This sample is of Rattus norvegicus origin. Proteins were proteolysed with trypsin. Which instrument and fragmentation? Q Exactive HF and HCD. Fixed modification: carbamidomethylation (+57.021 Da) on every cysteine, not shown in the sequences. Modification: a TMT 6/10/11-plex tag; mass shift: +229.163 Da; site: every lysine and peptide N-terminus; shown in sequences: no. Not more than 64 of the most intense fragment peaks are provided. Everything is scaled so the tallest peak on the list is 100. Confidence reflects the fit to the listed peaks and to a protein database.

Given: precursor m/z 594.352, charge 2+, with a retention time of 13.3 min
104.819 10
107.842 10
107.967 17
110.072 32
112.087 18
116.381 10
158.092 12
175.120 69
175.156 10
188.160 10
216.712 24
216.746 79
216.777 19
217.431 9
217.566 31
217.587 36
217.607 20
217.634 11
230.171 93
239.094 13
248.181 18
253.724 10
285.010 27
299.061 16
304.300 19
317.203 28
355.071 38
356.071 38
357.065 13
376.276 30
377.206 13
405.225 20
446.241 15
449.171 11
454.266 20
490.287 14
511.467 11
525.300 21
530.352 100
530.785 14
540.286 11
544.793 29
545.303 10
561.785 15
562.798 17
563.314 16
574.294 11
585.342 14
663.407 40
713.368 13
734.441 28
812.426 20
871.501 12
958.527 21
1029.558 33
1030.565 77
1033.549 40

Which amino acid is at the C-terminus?
K = lysine.

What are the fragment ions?
m/z 376.276: y1
m/z 663.407: y4
m/z 734.441: y5
m/z 871.501: y6
m/z 317.203: b1
m/z 454.266: b2
m/z 525.300: b3
m/z 713.368: b5
m/z 812.426: b6
m/z 585.342: precursor-18^2+
m/z 110.072: immonium H
m/z 230.171: cleaved tag

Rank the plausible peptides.
SHAGMVK 98%

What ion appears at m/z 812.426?
Ion: b6. m/z: 812.426. Corresponds to the first 6 residues (SHAGMV), charge 1+.